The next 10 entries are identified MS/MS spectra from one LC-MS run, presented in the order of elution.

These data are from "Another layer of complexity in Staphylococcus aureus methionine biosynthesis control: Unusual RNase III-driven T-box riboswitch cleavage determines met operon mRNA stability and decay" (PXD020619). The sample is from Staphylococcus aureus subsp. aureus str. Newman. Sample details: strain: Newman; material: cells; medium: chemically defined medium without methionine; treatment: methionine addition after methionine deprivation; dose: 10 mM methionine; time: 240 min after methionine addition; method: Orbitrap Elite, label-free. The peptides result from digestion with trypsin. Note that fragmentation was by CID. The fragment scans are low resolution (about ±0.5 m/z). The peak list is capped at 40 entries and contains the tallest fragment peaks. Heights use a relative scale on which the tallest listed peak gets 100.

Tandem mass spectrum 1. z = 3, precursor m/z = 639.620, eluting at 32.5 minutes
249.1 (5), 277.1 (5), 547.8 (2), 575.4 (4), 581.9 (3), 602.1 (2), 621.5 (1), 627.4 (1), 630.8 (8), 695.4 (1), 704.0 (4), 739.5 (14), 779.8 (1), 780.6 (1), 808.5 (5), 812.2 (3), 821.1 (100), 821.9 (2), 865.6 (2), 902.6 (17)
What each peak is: 581.9: y9^2, 704.0: y11^2, 739.5: y12^2, 821.1: y13^2, 547.8: y13^3, 902.6: y14^2, 602.1: y14^3, 277.1: b2, 249.1: a2
Proposed peptide: IYYAEDYHNHEYATK - good

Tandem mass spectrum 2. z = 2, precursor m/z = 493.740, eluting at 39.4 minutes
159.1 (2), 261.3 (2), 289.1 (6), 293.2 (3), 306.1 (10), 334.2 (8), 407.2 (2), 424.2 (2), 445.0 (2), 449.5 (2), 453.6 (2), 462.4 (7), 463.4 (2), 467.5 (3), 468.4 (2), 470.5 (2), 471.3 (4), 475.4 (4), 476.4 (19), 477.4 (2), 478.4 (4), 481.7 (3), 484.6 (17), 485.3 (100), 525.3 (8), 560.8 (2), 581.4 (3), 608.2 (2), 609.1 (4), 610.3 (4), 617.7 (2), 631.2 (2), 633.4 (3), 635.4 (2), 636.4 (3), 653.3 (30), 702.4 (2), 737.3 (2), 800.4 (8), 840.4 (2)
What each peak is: 424.2: y3, 525.3: y4, 653.3: y5, 800.4: y6, 334.2: b2, 840.4: b6, 636.4: y5-17, 306.1: a2, 484.6: p-18^2
Proposed peptide: WFQTYNK - firm

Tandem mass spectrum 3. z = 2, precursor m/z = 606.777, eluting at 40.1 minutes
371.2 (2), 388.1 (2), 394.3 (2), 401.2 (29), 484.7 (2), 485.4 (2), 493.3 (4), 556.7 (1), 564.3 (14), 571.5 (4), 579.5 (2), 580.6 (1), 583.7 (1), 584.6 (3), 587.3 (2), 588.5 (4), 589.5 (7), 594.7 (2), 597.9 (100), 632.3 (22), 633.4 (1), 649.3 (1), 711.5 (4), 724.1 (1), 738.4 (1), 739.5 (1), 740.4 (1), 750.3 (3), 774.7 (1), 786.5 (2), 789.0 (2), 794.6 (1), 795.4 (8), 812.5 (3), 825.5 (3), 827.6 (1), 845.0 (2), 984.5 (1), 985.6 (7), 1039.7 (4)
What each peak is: 401.2: y3, 564.3: y4, 711.5: y5, 825.5: y6, 985.6: y7, 493.3: y7^2, 649.3: b5, 812.5: b6, 632.3: b5-17, 795.4: b6-17, 597.9: p-18^2, 633.4: b5-17 M+1
Proposed peptide: QVC(+57.02)NFYPER - firm

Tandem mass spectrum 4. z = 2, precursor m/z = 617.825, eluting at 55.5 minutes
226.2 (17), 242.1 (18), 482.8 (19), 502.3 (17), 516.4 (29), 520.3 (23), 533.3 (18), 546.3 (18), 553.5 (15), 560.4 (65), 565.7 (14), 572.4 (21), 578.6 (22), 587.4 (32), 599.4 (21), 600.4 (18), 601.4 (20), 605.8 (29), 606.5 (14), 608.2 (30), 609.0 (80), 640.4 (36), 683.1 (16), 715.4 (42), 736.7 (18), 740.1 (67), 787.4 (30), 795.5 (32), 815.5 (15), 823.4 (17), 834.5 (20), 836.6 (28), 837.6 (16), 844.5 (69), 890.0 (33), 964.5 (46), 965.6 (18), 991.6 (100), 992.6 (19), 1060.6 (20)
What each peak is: 516.4: y4, 587.4: y5, 715.4: y6, 844.5: y7, 991.6: y8, 560.4: y9^2, 520.3: b4, 1060.6: b9, 226.2: b2-18, 502.3: b4-18, 815.5: b7-17, 609.0: p-18^2, 992.6: y8 M+1
Proposed peptide: DKFEQALIDR - firm

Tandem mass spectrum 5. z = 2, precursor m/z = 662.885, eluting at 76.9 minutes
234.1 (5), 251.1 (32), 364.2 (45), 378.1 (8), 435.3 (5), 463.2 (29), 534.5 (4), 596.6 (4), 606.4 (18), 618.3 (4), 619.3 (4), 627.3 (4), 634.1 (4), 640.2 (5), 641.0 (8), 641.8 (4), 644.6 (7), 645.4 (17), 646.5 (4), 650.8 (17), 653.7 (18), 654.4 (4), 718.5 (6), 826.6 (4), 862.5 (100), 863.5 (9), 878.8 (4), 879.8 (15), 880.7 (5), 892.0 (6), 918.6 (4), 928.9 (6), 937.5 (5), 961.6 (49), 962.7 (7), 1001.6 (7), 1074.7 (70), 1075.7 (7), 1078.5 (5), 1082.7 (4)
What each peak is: 618.3: y5, 862.5: y7, 961.6: y8, 1074.7: y9, 606.4: y10^2, 251.1: b2, 364.2: b3, 463.2: b4, 937.5: b8, 234.1: b2-17, 435.3: a4, 653.7: p-18^2, 863.5: y7 M+1, 962.7: y8 M+1, 1075.7: y9 M+1
Proposed peptide: LHIVPFTELQK - firm

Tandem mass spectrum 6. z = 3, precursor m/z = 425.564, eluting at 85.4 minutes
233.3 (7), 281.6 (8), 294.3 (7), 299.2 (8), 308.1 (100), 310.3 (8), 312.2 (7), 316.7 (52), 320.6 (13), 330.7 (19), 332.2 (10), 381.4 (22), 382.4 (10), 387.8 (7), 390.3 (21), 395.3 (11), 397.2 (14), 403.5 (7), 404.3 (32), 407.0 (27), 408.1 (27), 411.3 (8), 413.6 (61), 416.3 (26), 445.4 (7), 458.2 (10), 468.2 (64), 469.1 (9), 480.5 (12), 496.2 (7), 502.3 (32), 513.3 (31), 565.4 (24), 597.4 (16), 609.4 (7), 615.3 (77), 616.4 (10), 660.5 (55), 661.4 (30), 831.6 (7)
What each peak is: 294.3: y2, 381.4: y3, 468.2: y4, 615.3: y5, 308.1: y5^2, 513.3: b5, 660.5: b6, 330.7: b6^2, 404.3: b7^2, 299.2: y5-18^2, 496.2: b5-17, 395.3: b7-18^2, 469.1: y4 M+1, 616.4: y5 M+1, 661.4: b6 M+1
Proposed peptide: KVIDGFFSSFK - firm

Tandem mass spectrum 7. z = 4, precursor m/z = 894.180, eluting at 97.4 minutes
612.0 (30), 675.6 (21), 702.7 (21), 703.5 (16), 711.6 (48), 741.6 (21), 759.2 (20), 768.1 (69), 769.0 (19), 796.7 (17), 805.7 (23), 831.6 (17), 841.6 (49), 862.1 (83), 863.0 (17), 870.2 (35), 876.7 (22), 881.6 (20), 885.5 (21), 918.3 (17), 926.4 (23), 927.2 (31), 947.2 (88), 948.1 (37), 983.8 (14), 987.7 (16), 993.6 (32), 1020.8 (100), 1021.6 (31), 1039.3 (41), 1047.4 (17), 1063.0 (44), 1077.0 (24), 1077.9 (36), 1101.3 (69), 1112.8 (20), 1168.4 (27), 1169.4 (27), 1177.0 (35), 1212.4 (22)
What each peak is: 831.6: y7, 741.6: y13^2, 805.7: y14^2, 862.1: y15^2, 947.2: y17^2, 1020.8: y18^2, 1077.0: y19^2, 1112.8: y20^2, 1177.0: y21^2, 881.6: b7, 612.0: b10^2, 711.6: b12^2, 768.1: b13^2, 841.6: b14^2, 870.2: b15^2, 926.4: b16^2, 1047.4: b18^2, 918.3: y16^2 or b16-17^2, 1168.4: b21^2 or y21-17^2
Proposed peptide: C(+57.02)LDAHQRPEDQALFGIIQGGEYEDLREQSAK - firm

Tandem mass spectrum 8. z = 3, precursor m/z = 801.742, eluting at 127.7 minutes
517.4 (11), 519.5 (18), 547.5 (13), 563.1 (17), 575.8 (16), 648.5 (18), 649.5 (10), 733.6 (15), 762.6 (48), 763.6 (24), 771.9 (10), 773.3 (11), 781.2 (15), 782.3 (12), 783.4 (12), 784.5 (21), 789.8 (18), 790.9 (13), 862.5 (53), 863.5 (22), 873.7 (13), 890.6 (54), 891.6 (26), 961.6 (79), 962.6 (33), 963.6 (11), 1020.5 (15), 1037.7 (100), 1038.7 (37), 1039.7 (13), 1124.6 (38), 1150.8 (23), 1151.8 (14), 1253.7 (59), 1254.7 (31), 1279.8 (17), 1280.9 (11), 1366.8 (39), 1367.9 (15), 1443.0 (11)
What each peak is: 547.5: y4, 648.5: y5, 762.6: y6, 890.6: y7, 1037.7: y8, 519.5: y8^2, 1150.8: y9, 575.8: y9^2, 1279.8: y10, 1443.0: y11, 771.9: y12^2, 517.4: b4, 733.6: b6, 862.5: b7, 961.6: b8, 563.1: b9^2, 1253.7: b10, 1366.8: b11, 763.6: y6 M+1, 863.5: b7 M+1, 891.6: y7 M+1, 962.6: b8 M+1, 1038.7: y8 M+1, 1151.8: y9 M+1, 1254.7: b10 M+1, 1280.9: y10 M+1, 1367.9: b11 M+1
Proposed peptide: RFNVSEEVYEIFQNTMLKR - firm

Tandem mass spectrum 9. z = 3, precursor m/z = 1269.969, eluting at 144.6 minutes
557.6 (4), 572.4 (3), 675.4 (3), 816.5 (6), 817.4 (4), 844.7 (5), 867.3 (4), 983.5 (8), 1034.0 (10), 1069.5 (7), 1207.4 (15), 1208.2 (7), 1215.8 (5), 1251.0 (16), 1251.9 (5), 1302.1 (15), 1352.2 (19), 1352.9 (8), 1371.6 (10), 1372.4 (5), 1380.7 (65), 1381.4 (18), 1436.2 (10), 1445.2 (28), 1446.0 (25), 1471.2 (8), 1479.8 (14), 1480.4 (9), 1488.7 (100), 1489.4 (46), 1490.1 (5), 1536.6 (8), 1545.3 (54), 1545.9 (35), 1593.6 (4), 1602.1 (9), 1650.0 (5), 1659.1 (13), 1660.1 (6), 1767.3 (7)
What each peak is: 844.7: y8, 983.5: y18^2, 1034.0: y19^2, 1069.5: y20^2, 1251.0: y23^2, 1352.2: y25^2, 1445.2: y27^2, 1215.8: y34^3, 1207.4: y22^2 or b11, 1371.6: y26-18^2 or y26-17^2
Proposed peptide: YLSENLLSEGTTSYLATTMTQSTDKIDNALTNIAK - good

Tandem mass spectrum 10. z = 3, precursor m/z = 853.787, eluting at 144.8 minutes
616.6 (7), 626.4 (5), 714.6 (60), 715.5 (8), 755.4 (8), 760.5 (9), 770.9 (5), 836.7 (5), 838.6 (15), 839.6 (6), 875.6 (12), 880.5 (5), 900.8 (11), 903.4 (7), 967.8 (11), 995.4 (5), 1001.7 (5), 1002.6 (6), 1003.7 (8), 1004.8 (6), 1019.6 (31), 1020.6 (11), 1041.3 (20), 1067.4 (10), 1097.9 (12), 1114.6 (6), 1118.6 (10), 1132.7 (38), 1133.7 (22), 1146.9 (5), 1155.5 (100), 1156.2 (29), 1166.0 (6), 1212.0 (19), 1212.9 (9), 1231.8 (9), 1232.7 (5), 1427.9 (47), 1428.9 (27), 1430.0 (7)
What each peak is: 760.5: y7, 875.6: y8, 1003.7: y9, 1118.6: y10, 1231.8: y11, 616.6: y11^2, 1427.9: y13, 714.6: y13^2, 967.8: y17^2, 1041.3: y18^2, 1097.9: y19^2, 1155.5: y20^2, 1212.0: y21^2, 626.4: b5, 755.4: b6, 1019.6: b8, 1132.7: b9, 900.8: b15^2, 838.6: b7-18, 1001.7: b8-18, 1114.6: b9-18, 839.6: b7-18 M+1, 1004.8: y9 M+1, 1020.6: b8 M+1, 1133.7: b9 M+1, 1232.7: y11 M+1, 1428.9: y13 M+1
Proposed peptide: HIDLFETYIPVIDKDVLTGWGK - firm